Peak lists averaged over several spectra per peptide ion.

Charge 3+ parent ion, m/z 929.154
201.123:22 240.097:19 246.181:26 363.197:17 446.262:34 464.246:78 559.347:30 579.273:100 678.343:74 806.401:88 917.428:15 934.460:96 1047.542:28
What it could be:
1. LEQQNQVLQTKWELLQQVDTSTR	90%
Molecular formula: C120H197N35O41; Explained intensity: 79%; Organism: Homo sapiens; Stretches of unproven order: L1-L14, S21-R23
Fragment ions:
y3: 363.197
y4: 464.246
y5: 579.273
y6: 678.343
y7: 806.401
y8-NH3: 917.428
y8: 934.460
y9: 1047.542

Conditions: Species: Homo sapiens. Fragmentation was carried out by HCD.